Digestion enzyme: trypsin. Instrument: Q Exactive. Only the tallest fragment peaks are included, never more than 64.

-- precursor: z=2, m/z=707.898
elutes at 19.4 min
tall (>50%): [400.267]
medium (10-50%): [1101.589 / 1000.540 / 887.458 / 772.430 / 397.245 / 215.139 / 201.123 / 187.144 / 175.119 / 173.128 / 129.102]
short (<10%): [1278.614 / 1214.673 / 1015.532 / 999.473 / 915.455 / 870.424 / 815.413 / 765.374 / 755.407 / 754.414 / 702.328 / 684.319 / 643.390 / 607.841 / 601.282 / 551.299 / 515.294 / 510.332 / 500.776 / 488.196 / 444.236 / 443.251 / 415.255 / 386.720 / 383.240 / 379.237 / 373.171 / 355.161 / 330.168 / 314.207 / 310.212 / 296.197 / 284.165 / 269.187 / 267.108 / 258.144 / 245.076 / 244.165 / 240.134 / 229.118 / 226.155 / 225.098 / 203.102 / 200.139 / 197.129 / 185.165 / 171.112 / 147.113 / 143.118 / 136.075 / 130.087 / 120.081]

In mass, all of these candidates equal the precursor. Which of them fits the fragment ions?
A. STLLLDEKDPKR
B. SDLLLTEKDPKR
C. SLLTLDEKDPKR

Select C (SLLTLDEKDPKR). How many b and y ions does each candidate match? 12 for A, 7 for B and 18 for C.

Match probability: 0.99
Ions assigned:
- 173.128: a2
- 175.119: y1
- 187.144: LT-CO internal
- 197.129: LT-H2O internal
- 201.123: b2
- 215.139: LT internal
- 226.155: PK internal
- 229.118: LD internal
- 240.134: EK-H2O internal
- 245.076: DE internal
- 258.144: EK internal
- 296.197: b3-H2O
- 314.207: b3
- 330.168: TLD internal
- 355.161: DEK-H2O internal
- 373.171: DEK internal
- 383.240: y3-NH3
- 386.720: y6++
- 397.245: b4-H2O
- 400.267: y3
- 415.255: b4
- 443.251: LTLD internal
- 444.236: y7++
- 488.196: DEKD internal
- 500.776: y8++
- 510.332: b5-H2O
- 515.294: y4
- 551.299: y9++
- 607.841: y10++
- 643.390: y5
- 754.414: y6-H2O
- 755.407: y6-NH3
- 772.430: y6
- 870.424: y7-NH3
- 887.458: y7
- 1000.540: y8
- 1015.532: b9
- 1101.589: y9
- 1214.673: y10